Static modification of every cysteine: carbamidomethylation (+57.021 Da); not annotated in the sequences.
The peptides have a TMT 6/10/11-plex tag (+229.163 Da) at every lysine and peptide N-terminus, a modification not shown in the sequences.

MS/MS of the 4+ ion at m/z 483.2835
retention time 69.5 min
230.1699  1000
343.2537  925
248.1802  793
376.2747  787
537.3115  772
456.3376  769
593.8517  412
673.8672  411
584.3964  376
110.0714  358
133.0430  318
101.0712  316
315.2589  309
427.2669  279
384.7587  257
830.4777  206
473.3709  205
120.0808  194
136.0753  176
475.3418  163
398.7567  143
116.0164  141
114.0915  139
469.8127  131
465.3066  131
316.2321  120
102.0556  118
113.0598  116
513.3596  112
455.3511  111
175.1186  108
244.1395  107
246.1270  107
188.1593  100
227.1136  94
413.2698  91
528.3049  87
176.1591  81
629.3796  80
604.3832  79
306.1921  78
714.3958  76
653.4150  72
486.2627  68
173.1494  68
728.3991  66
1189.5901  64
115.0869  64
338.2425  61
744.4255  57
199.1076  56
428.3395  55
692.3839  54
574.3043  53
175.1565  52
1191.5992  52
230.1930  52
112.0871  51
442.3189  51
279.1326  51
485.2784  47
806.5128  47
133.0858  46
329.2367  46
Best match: LLQCLSRPEEVK
Conf.: high, 99%
PTMs: only the fixed ones
Calculated mass: 1929.1123 Da
Mass error: -3.8 ppm
Cleavages seen: 9 of 11
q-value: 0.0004
Protein match: C4b-binding protein alpha chain (C4BPA, Q28065)
Protein positions: 558-569
Species: Bos taurus
Precursor neutral mass: 1929.105 Da
Marked peaks:
101.07	imm(Q)
102.06	imm(E)
112.09	imm(R-NH3)
133.04	imm(C(cam))
230.17	cleaved tag
244.14	internal SR
315.26	a1
343.25	b1
376.27	y1
428.34	a2
456.34	b2
475.34	y2
485.28	y6-NH3 2+
528.30	y7-H2O 2+
537.31	y7 2+
584.40	b3
593.85	y8 2+
604.38	y3
673.87	y9 2+
728.40	b10 2+
744.43	b4
830.48	y5

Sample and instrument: Organism: Bos taurus. Proteolysis: trypsin. Acquisition was done on Q Exactive Plus.